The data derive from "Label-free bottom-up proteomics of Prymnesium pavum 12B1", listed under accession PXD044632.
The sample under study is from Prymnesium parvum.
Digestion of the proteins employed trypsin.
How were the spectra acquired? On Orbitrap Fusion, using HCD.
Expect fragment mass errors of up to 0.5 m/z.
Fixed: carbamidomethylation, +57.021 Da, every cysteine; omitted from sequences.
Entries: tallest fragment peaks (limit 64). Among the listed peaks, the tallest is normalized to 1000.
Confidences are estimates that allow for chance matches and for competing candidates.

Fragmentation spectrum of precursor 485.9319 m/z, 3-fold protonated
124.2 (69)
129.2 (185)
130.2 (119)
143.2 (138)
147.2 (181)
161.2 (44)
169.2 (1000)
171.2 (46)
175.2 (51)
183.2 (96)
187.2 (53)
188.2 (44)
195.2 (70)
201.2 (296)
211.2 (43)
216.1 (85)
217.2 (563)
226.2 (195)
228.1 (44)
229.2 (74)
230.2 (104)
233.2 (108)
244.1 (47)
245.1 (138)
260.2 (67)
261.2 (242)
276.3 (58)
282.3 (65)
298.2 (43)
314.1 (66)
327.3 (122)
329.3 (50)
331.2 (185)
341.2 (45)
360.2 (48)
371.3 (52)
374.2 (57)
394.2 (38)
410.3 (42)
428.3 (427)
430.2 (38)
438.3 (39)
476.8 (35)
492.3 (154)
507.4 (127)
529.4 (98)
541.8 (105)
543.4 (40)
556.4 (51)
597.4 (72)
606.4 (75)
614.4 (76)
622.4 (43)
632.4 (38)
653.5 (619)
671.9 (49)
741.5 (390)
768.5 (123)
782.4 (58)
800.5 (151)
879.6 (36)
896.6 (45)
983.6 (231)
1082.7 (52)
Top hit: LMEVSQDPKPAIK (99%)
Modifications: none; Formula: C64H110N16O20S; Precursor error: -4.4 ppm; Explained intensity: 44%; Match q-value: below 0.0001; Source protein: ABC transporter domain-containing protein (AB1Y20_005507, A0AB34J6F6); Protein positions: 155-167; Residues whose order the peaks leave open: none
Labelled peaks:
ion	m/z
y6	653.5
a2	217.2
y4	428.3
y9	983.6
y1-H2O	129.2
y3	331.2
y1	147.2
y9(2+)	492.3
b2	245.1
y7	768.5
y6(2+)	327.3
y10(2+)	541.8
y11(2+)	606.4
y11-H2O(2+)	597.4
y2	260.2
b3	374.2
y10	1082.7
y5	556.4
y12(2+)	671.9
y8	896.6
y4-H2O	410.3
y8-NH3	879.6